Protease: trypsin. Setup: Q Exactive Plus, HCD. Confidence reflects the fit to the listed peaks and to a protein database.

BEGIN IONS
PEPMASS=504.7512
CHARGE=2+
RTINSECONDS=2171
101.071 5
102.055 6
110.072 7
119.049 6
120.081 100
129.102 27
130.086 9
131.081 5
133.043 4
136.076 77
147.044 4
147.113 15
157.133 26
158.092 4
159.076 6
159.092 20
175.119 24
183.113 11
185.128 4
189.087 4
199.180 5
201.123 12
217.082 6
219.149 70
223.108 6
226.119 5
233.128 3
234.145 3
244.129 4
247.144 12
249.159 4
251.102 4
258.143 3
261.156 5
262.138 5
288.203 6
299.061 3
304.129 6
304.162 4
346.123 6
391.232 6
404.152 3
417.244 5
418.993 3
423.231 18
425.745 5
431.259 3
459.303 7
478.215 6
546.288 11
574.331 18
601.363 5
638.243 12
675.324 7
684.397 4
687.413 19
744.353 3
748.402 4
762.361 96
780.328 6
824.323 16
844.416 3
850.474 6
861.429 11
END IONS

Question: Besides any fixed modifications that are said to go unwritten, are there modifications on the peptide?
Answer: No modification to report.

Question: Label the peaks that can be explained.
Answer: 175.12 -> y_1; 304.16 -> y_2; 417.24 -> y_3; 546.29 -> y_4; 675.32 -> y_5; 762.36 -> y_6; 861.43 -> y_7; 247.14 -> b_2; 158.09 -> y_1-NH3; 744.35 -> y_6-H2O; 219.15 -> a_2; 189.09 -> int SE-CO; 217.08 -> int SE; 346.12 -> int SEE; 102.06 -> Imm-E; 120.08 -> Imm-F

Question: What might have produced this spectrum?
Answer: FVSEEIER (prob. 0.99)